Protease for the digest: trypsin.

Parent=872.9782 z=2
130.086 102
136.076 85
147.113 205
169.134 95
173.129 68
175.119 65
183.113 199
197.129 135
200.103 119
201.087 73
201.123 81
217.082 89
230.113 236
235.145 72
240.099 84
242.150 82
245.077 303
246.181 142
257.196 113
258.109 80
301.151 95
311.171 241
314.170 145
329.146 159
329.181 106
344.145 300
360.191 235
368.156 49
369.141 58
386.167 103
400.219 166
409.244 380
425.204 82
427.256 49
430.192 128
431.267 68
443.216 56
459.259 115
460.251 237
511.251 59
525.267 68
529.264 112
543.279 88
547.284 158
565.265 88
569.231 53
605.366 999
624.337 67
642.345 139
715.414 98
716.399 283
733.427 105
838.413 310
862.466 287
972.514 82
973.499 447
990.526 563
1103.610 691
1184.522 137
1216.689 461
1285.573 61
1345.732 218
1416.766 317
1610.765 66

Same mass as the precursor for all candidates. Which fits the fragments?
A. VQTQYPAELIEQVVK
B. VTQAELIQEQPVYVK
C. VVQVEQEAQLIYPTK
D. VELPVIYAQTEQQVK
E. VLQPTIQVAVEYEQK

(B)

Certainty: 99%
Peaks accounted for:
ion	m/z
y1-NH3	130.086
immonium Y	136.076
y1	147.113
internal-PV-CO	169.134
a2	173.129
b2-H2O	183.113
internal-PV	197.129
internal-QA	200.103
internal-AE	201.087
b2	201.123
internal-TQ	230.113
internal-QE-H2O	240.099
internal-IQ	242.150
y2	246.181
internal-QE	258.109
internal-TQA	301.151
b3-H2O	311.171
internal-AEL	314.170
internal-QAE	329.146
b3	329.181
internal-PVY	360.191
internal-QEQ-H2O	368.156
internal-QEQ	386.167
b4	400.219
y3	409.244
internal-AELI	427.256
internal-TQAE	430.192
internal-PVYV	459.259
b5-H2O	511.251
b5	529.264
y5	605.366
b6-H2O	624.337
b6	642.345
y6-NH3	716.399
y6	733.427
y7	862.466
y8-H2O	972.514
y8-NH3	973.499
y8	990.526
y9	1103.610
y10	1216.689
y11	1345.732
y12	1416.766